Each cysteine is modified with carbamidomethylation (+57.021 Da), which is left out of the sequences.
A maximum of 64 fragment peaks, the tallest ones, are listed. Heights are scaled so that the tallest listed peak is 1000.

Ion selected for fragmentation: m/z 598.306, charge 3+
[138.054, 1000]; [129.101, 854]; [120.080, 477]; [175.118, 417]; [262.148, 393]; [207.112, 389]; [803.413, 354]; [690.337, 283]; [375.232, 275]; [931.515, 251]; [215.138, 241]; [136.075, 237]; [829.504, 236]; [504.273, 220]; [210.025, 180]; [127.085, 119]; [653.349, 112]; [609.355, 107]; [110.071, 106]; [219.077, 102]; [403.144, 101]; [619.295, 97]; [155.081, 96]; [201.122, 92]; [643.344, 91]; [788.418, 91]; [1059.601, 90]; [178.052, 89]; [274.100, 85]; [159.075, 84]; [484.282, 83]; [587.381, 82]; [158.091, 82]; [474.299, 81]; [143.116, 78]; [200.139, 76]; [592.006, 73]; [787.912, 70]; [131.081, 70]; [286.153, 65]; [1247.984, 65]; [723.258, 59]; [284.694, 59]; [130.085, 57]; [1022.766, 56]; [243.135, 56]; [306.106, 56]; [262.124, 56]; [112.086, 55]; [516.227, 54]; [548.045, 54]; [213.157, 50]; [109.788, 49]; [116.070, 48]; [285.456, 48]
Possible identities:
* AM[Oxidation]SADEIKKLADLESR | 99%
Calculated monoisotopic mass: 1791.9037 Da; Intensity explained: 32%; From protein: Large ribosomal subunit protein uL10 (rplJ, P41103); Residues: 114-129; Taxon: Streptomyces coelicolor; Precursor neutral mass: 1791.896 Da; Residues the ladder does not order: A1-M2, A4-I7, L13-E14
Identified fragments: y1 +R 175.118, y2 +S 262.148, y4 +LE 504.273, y5 +D 619.295, y6 +A 690.337, y7 +L 803.413, y8 +K 931.515, y9 +K 1059.601, y14++ 787.912, b2 +AM[Oxidation] 219.077, b3 +S 306.106, y1-NH3 158.091, b2-CH4SO 155.081, SAD internal 274.100, SADE internal 403.144, imm R-NH3 112.086, y14++ iso1 788.418

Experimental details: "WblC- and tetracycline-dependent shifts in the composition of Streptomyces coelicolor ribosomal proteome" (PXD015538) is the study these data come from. The sample analysed here came from Streptomyces coelicolor A3(2). YEME cultures treated with 0.25 µg/ml tetracycline for 2 h; 70S ribosomes purified by sucrose gradient, urea denatured, reduced, alkylated, trypsin digested, C18 cleaned; nanoLC C18 100 min gradient, Q Exactive HCD, label-free quantification in MaxQuant. Experimental condition: strain: A3(2); material: 70S ribosome fraction; genotype: wblC deletion mutant; treatment: tetracycline; dose: 0.25 µg/ml; time: 2 h. The digesting enzyme was trypsin. The instrument was Q Exactive, and the fragmentation method was HCD.